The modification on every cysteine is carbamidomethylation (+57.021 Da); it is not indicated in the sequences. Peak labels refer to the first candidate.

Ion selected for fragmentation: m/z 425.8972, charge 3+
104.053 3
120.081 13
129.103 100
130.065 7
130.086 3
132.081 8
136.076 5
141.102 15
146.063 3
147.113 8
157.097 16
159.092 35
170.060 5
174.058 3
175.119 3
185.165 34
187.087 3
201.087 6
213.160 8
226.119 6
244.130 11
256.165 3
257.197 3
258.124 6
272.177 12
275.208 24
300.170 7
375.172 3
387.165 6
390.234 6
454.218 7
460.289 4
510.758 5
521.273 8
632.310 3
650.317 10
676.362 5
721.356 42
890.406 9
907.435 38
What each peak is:
147.11  y1 +K
275.21  y2 +K
390.23  y3 +D
521.27  y4 +M
650.32  y5 +E
721.36  y6 +A
907.44  y7 +W
454.22  y7++
510.76  y8++ +L
157.10  b2 +GV
256.17  b3 +V
130.09  y1-NH3
257.20  y2-H2O
632.31  y5-H2O
890.41  y7-NH3
129.10  a2
185.17  int(VL-CO)
201.09  int(AE)
213.16  int(VL)
244.13  int(DK)
258.12  int(WA)
272.18  int(LW-CO)
300.17  int(LW)
375.17  int(MDK)
387.17  int(WAE)
104.05  Imm-M
159.09  Imm-W
Proposed peptides:
- GVVLWAEMDKK (0.99)
Modified residues: none | Formula: C58H94N14O16S | Monoisotopic mass: 1274.6693 Da | Intensity explained: 84% | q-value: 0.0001 | Neutral mass: 1274.670 Da

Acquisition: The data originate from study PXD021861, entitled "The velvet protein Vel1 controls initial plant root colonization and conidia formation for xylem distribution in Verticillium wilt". Origin (species): Verticillium dahliae JR2. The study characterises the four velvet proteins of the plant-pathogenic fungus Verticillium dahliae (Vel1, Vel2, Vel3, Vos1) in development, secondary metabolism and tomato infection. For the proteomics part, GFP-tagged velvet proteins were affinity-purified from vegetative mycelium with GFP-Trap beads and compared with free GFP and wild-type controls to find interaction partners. Conditions of this sample: strain: JR2; material: mycelium; medium: potato dextrose medium; time: 72 h growth; extract: GFP-Trap affinity pull-down. The peptides come from proteins digested with trypsin. Instrument: Q Exactive HF. Charge deconvolution was applied to those fragments whose charge was readable.